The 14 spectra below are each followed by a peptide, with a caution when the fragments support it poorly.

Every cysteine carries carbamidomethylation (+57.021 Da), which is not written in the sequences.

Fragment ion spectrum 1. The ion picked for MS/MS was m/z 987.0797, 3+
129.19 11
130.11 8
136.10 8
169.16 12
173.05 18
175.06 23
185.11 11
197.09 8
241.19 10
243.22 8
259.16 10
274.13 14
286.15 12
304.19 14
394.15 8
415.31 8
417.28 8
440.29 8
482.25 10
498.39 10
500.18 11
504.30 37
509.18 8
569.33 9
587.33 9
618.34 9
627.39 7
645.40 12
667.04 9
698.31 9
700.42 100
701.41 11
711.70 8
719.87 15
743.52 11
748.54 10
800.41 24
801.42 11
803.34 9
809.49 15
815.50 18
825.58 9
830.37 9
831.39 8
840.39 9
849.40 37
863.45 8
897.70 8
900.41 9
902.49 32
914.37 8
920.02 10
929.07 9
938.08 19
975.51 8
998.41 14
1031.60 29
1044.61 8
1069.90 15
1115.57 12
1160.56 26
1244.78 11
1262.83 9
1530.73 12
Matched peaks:
y1: 175.06
y2: 304.19
y3: 417.28
y4: 504.30
y6: 700.42
y7: 815.50
y8: 902.49
y9: 1031.60
y10: 1160.56
y15++: 849.40
y16++: 914.37
b2: 173.05
b3: 286.15
b4: 415.31
b9: 975.51
y15-H3PO4++: 800.41
y15-H2O++: 840.39
b6-H2O: 627.39
b10-H2O: 1044.61
b11-H2O: 1115.57
b15-H3PO4++: 743.52
b6 or y11++: 645.40
b17++ or y17-H3PO4++: 900.41
y6 M+1: 701.41
Leading candidate: TALETESQDSAEPS[Phospho]GSEEESDPVSLER (uncertain, 40%) / TALETESQDSAEPSGS[Phospho]EEESDPVSLER (outside chance, 35%) / TALETESQDS[Phospho]AEPSGSEEESDPVSLER (outside chance, 15%)
Too few site-determining ions to place the modification firmly.

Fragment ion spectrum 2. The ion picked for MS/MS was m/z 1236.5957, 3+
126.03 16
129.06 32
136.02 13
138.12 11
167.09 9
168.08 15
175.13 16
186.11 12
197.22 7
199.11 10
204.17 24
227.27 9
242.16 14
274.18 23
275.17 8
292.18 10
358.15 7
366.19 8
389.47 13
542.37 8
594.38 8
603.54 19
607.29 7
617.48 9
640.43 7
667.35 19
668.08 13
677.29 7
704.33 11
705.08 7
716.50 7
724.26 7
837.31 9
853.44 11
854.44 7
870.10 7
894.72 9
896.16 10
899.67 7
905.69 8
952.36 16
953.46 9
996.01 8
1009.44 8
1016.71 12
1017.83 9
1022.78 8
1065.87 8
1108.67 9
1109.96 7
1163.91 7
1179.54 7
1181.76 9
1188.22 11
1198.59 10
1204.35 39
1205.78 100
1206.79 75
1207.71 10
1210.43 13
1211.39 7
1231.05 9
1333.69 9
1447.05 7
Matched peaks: no ion series assigned
Leading candidate: not identified

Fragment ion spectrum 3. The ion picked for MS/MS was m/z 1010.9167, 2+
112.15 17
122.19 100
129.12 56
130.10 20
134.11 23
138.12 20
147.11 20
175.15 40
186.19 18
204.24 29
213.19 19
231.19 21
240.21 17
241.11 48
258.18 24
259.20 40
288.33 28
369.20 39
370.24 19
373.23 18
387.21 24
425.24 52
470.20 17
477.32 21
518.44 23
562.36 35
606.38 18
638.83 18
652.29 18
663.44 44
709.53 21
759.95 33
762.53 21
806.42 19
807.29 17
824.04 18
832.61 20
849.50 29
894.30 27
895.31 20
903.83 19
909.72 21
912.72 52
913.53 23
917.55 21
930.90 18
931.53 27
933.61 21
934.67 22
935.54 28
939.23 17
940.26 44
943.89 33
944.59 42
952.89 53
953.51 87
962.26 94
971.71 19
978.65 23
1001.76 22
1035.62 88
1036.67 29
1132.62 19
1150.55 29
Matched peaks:
y1: 175.15
y2: 288.33
y3: 425.24
y4: 562.36
y5: 663.44
y6: 762.53
y7: 849.50
y8: 978.65
y9: 1035.62
y9++: 518.44
y10: 1150.55
b2: 259.20
b3: 387.21
y10-H2O: 1132.62
b2-H2O: 241.11
b3-H2O: 369.20
b4-H2O: 470.20
a2: 231.19
prec-H3PO4++: 962.26
y9 M+1: 1036.67
Leading candidate: EEQTDTS[Phospho]DGESVTHHIR (uncertain, 55%) / EEQTDT[Phospho]SDGESVTHHIR (outside chance, 25%) / EEQT[Phospho]DTSDGESVTHHIR (outside chance, 15%)
Too few site-determining ions to place the modification firmly.

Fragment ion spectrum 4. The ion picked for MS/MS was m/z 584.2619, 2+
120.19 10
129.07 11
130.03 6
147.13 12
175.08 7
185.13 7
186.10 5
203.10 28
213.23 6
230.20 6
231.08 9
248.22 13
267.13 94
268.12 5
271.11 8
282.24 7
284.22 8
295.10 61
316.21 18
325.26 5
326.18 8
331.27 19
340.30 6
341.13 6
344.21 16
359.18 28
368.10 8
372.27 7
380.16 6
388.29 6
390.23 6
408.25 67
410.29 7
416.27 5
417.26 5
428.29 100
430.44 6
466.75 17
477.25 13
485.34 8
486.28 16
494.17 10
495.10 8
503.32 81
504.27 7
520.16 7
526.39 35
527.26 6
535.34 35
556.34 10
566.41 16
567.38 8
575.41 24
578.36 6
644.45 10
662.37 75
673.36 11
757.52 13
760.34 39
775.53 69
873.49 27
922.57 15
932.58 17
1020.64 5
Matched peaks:
y1: 147.13
y2: 248.22
y4: 526.39
y5: 673.36
y6: 760.34
y7: 873.49
y8: 1020.64
b2: 295.10
b3: 408.25
y1-H2O: 129.07
y2-H2O: 230.20
y3-H3PO4: 331.27
y4-H3PO4: 428.29
y6-H3PO4: 662.37
y7-H3PO4: 775.53
y7-H3PO4++: 388.29
y8-H3PO4: 922.57
b3-H2O: 390.23
b4-H2O: 477.25
a2: 267.13
a3: 380.16
prec-H3PO4++: 535.34
y4 M+1: 527.26
Leading candidate: M[Oxidation]FLSFPT[Phospho]TK (probable, 85%) / M[Oxidation]FLSFPTT[Phospho]K (outside chance, 15%)
Too few site-determining ions to place the modification firmly.
Calculated mass: 1166.5083 Da
Explained intensity: 60%
Stretches of unproven order: P6-T7

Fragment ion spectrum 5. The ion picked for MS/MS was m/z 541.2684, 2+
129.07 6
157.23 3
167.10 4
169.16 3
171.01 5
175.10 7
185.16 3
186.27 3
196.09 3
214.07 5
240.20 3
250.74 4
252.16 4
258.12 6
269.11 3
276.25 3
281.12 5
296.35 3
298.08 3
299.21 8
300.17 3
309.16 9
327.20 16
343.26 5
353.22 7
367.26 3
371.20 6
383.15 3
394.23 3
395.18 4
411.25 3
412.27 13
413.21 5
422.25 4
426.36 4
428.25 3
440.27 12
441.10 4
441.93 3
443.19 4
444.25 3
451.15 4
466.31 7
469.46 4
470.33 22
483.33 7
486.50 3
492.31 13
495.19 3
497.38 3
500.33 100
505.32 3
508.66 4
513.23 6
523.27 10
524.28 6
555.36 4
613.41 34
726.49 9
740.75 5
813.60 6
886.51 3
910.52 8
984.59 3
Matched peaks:
y1: 175.10
y4: 500.33
y5: 613.41
y6: 726.49
y7: 813.60
b2: 269.11
y1-H2O: 157.23
y4-NH3: 483.33
b2-H3PO4: 171.01
b3-H3PO4: 258.12
b4-H3PO4: 371.20
b4-H2O: 451.15
prec-H3PO4++: 492.31
Leading candidate: TS[Phospho]SIIPVER (probable, 90%) / T[Phospho]SSIIPVER (outside chance, 5%)
Too few site-determining ions to place the modification firmly.
Calculated mass: 1080.5216 Da
Explained intensity: 44%
Stretches of unproven order: T1-S2, P6-E8

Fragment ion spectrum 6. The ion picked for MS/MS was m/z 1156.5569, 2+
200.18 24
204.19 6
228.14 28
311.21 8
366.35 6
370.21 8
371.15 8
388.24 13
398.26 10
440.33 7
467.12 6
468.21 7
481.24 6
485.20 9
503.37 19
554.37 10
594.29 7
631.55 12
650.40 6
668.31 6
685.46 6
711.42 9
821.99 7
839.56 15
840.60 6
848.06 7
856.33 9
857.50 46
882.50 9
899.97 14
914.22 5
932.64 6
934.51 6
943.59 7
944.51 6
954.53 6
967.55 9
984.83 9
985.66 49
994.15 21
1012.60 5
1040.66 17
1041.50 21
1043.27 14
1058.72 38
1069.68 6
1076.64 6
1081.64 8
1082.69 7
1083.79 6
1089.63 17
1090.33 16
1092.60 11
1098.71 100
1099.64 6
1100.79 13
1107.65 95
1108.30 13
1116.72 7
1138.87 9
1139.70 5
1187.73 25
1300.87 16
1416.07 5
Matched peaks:
y5: 631.55
y7: 857.50
y8: 985.66
y9: 1100.79
y10: 1187.73
y11: 1300.87
y14++: 821.99
y18++: 1043.27
b2: 228.14
b9: 1012.60
y3-H2O: 370.21
y7-H2O: 839.56
y8-H2O: 967.55
y16-H3PO4++: 899.97
y17-H3PO4++: 943.59
y18-H3PO4++: 994.15
b3-H2O: 311.21
b4-H2O: 398.26
b5-H2O: 485.20
b7-H3PO4: 685.46
a2: 200.18
y3 or a4: 388.24
b5 or y4: 503.37
prec-H3PO4++: 1107.65
Leading candidate: NLTSSS[Phospho]LNDISDKPEKDQLK (uncertain, 50%) / NLTSS[Phospho]SLNDISDKPEKDQLK (uncertain, 40%) / NLTS[Phospho]SSLNDISDKPEKDQLK (outside chance, 5%)
Too few site-determining ions to place the modification firmly.

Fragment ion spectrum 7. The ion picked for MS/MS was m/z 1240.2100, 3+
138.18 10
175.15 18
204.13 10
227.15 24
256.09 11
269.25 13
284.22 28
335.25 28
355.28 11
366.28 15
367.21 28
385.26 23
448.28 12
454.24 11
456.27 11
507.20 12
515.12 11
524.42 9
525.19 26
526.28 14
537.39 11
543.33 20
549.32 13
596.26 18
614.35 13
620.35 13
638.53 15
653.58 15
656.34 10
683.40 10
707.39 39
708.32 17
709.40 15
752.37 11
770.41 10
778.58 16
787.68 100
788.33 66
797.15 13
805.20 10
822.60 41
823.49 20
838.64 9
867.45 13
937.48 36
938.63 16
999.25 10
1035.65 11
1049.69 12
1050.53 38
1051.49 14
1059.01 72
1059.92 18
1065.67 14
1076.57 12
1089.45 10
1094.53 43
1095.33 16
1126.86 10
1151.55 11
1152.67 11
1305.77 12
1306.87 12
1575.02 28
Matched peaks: no ion series assigned
Leading candidate: unknown

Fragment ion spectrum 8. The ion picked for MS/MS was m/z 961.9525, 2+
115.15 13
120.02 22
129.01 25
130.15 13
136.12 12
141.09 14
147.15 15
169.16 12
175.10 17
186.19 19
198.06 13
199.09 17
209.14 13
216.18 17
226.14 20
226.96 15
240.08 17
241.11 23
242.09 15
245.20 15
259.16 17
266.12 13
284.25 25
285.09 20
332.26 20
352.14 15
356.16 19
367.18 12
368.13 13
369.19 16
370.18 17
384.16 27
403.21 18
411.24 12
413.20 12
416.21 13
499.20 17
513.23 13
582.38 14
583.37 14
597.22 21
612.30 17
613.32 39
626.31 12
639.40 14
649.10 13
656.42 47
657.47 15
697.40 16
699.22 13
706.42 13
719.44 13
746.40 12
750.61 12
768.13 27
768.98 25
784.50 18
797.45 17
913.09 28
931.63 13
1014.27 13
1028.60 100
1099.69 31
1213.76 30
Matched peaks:
y1: 147.15
y4: 332.26
y5: 403.21
y7: 613.32
y10: 931.63
y11: 1028.60
y12: 1099.69
y13: 1213.76
b2: 216.18
b5: 597.22
y2-H2O: 186.19
b2-H2O: 198.06
b2-NH3: 199.09
b4-H3PO4: 384.16
b5-H3PO4: 499.20
b6-H3PO4: 612.30
b8-H3PO4: 797.45
prec-H3PO4++: 913.09
immonium F: 120.02
Leading candidate: SQS[Phospho]VDINAPGFNPLAGAGK (probable, 95%)
Calculated mass: 1921.8935 Da
Explained intensity: 40%
Stretches of unproven order: S1-Q2, S3-D5, G10-N12, P13-L14, G16-G18

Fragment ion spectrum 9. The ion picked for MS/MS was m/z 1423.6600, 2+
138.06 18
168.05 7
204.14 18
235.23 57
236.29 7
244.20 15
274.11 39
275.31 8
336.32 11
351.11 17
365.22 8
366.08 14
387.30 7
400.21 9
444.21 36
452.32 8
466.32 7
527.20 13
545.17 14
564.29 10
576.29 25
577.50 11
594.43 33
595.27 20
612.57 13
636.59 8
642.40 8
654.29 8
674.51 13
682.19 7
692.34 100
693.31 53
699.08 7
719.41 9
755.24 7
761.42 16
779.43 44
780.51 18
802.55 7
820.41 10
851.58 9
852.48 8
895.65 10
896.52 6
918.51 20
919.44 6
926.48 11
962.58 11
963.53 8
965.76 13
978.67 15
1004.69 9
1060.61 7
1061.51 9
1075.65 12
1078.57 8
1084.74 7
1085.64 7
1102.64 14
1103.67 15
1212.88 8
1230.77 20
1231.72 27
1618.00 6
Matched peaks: no ion series assigned
Leading candidate: no confident match

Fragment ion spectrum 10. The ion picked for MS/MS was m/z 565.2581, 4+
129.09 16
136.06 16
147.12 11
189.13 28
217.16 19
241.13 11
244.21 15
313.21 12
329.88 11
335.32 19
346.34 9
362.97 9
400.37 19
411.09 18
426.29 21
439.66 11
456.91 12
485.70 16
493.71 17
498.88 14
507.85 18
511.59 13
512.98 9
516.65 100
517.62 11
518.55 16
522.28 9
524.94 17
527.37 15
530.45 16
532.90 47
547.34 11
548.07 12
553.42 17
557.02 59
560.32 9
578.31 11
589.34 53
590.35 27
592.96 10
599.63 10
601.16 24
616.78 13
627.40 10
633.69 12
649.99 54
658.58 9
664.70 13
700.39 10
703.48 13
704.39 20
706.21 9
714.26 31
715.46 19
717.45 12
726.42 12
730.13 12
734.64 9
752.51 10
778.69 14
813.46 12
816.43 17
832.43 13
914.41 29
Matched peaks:
y1: 147.12
y5: 589.34
y6: 703.48
y7: 832.43
b2: 244.21
b3: 411.09
b8++: 493.71
b9++: 522.28
b12++: 649.99
b13++: 714.26
b14++: 778.69
b3-H3PO4: 313.21
b4-H3PO4: 426.29
a1 or y1-H2O: 129.09
b10-H3PO4++ or y9++: 516.65
b10-H2O++ or b16-H3PO4+++: 557.02
y5 M+1: 590.35
Leading candidate: RSS[Phospho]LPLDHGSPAQENPESEK (favoured, 75%) / RS[Phospho]SLPLDHGSPAQENPESEK (outside chance, 15%)
Too few site-determining ions to place the modification firmly.

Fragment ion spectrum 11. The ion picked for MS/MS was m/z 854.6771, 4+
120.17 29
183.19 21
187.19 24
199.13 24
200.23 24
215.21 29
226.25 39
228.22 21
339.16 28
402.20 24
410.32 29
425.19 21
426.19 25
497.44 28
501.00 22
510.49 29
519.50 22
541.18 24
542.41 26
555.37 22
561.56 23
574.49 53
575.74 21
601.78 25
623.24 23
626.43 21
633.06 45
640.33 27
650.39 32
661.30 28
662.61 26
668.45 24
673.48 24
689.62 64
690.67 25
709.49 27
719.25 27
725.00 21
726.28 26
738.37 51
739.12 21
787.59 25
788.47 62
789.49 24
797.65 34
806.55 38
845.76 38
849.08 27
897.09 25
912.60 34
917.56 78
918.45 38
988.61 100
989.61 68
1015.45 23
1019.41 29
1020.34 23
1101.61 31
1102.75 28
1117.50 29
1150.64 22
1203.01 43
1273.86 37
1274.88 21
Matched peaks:
y4: 402.20
y6: 574.49
y7: 673.48
y8: 788.47
y9: 917.56
y10: 988.61
y11: 1101.61
y12: 1203.01
y13: 1273.86
y16++: 806.55
b5: 650.39
b13++: 738.37
b18++: 1015.45
b3-H3PO4: 339.16
b10-H2O: 1117.50
b10-H3PO4++: 519.50
b11-H3PO4: 1150.64
b12-H3PO4++: 633.06
b13-H3PO4++: 689.62
y8 M+1: 789.49
y9 M+1: 918.45
y10 M+1: 989.61
y13 M+1: 1274.88
Leading candidate: RLS[Phospho]NVSSS[Phospho]GSINLLESPQLATLAEDVTAALAK (outside chance, 25%) / RLS[Phospho]NVS[Phospho]SSGSINLLESPQLATLAEDVTAALAK (outside chance, 20%) / RLS[Phospho]NVSSSGS[Phospho]INLLESPQLATLAEDVTAALAK (outside chance, 15%) / RLS[Phospho]NVSS[Phospho]SGSINLLESPQLATLAEDVTAALAK (outside chance, 10%)
Too few site-determining ions to place the modification firmly.

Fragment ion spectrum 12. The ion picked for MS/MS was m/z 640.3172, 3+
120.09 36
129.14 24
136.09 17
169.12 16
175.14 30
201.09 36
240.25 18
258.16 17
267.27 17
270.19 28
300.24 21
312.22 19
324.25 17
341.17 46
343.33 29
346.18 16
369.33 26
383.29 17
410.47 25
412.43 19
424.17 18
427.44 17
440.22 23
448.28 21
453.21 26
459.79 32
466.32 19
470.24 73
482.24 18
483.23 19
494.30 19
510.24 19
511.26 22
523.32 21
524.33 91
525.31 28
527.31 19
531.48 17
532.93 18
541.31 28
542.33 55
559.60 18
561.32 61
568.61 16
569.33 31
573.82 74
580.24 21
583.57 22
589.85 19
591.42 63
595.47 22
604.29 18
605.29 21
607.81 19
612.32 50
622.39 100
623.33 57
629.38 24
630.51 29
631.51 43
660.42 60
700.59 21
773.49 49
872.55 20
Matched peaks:
y1: 175.14
y4: 448.28
y5: 561.32
y6: 660.42
y7: 773.49
y8: 872.55
y15+++: 532.93
b2: 324.25
b7++: 424.17
b8++: 459.79
b9++: 524.33
b10++: 573.82
b11++: 630.51
prec-H3PO4+++: 607.81
Leading candidate: S[Phospho]RTHDGLAEVLVLESGR (favoured, 75%) / SRT[Phospho]HDGLAEVLVLESGR (outside chance, 25%)
Too few site-determining ions to place the modification firmly.

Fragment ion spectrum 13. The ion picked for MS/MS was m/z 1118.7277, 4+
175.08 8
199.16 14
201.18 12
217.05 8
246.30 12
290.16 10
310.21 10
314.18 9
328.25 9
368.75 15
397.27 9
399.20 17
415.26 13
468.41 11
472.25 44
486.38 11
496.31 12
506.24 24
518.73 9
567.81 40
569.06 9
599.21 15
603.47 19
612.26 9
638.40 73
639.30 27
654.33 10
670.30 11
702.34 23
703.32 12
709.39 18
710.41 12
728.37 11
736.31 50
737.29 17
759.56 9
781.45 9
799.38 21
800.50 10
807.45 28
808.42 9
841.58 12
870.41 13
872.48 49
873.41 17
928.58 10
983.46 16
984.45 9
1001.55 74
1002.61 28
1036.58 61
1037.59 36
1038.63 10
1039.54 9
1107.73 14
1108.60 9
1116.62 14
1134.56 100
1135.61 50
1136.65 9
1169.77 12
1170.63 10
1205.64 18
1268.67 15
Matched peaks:
y1: 175.08
y2: 246.30
y4: 472.25
y5: 639.30
y6: 736.31
y6++: 368.75
y7: 807.45
y10: 1134.56
y10++: 567.81
y11: 1205.64
b2: 217.05
b4: 506.24
b6: 702.34
b8: 872.48
b9: 1001.55
b12: 1268.67
y6-H3PO4: 638.40
y7-H3PO4: 709.39
y10-H3PO4: 1036.58
b2-H2O: 199.16
b9-H2O: 983.46
y11++ or b5: 603.47
b6 M+1: 703.32
y6 M+1: 737.29
y7 M+1: 808.42
b8 M+1: 873.41
b9-H2O M+1: 984.45
b9 M+1: 1002.61
y10 M+1: 1135.61
Leading candidate: TDCEPVGLEPAVEQSSAASELAEAS[Phospho]SEELAEAPTEAPS[Phospho]PEAR (outside chance, 25%) / TDCEPVGLEPAVEQSSAASELAEASS[Phospho]EELAEAPTEAPS[Phospho]PEAR (outside chance, 20%) / TDCEPVGLEPAVEQS[Phospho]SAASELAEASSEELAEAPTEAPS[Phospho]PEAR (outside chance, 15%) / TDCEPVGLEPAVEQSS[Phospho]AASELAEASSEELAEAPTEAPS[Phospho]PEAR (outside chance, 15%)
Too few site-determining ions to place the modification firmly.

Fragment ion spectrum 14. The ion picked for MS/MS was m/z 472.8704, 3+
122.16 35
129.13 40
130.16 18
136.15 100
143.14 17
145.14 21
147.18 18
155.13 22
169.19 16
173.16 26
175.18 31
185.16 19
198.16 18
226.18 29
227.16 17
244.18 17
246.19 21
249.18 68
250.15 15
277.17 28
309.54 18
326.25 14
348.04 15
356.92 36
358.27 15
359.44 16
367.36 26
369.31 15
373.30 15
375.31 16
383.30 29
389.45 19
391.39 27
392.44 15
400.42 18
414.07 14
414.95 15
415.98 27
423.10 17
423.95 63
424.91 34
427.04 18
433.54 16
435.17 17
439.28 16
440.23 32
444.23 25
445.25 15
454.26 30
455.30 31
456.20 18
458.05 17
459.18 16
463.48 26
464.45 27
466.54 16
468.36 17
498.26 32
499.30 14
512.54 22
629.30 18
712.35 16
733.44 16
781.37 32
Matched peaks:
y1: 175.18
y2: 246.19
y3: 383.30
y4: 498.26
y5: 629.30
b2: 277.17
y6-H3PO4: 712.35
y6-H3PO4++: 356.92
a2: 249.18
prec-H3PO4+++: 440.23
immonium Y: 136.15
y4 M+1: 499.30
Leading candidate: YLATAST[Phospho]MDHAR (favoured, 70%) / YLATAS[Phospho]TMDHAR (outside chance, 20%) / YLAT[Phospho]ASTMDHAR (outside chance, 5%)
Too few site-determining ions to place the modification firmly.

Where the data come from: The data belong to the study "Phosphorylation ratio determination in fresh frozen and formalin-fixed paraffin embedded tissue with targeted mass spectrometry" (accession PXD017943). The origin of the sample is Homo sapiens. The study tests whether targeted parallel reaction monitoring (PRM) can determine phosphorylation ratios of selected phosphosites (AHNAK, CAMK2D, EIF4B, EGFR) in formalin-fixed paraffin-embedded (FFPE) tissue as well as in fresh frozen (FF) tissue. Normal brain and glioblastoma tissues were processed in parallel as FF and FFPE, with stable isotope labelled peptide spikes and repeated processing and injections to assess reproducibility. Instrument used: Orbitrap Fusion Lumos. Fragment tolerance: 0.5 m/z.